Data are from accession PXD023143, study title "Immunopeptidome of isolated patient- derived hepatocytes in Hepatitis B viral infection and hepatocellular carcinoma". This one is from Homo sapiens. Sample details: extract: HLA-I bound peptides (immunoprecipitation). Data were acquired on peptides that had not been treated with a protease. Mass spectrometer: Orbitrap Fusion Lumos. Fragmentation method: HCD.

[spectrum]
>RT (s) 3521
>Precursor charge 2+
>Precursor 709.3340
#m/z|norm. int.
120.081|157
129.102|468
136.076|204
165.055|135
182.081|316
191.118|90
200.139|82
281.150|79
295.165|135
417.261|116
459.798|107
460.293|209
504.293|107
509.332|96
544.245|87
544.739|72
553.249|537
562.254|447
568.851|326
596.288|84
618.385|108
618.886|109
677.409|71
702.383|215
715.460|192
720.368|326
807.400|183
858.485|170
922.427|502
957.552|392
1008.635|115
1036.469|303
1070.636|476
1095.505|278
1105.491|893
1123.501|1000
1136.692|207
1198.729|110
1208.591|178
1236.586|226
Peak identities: y1 = 182.081, y2 = 295.165, b3 = 417.261, b4 = 504.293, b6 = 720.368, b7 = 807.400, b8 = 922.427, b9 = 1036.469, b10 = 1123.501, b10 2+ = 562.254, b11 = 1236.586, b10-H2O = 1105.491, b10-H2O 2+ = 553.249, a10 = 1095.505, a11 = 1208.591, imm. F = 120.081, imm. Y = 136.076
Proposed peptides:
1) RLFSSESDNSLY (0.99)
Modified residues: none
Calculated monoisotopic mass: 1416.6521 Da
Mass error: +0.9 ppm
Bonds covered: 8 of 11
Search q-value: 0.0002
Protein: ATP-binding cassette sub-family G member 8 (ABCG8, Q9H221)
Location: 26-37
Protein's organism: Homo sapiens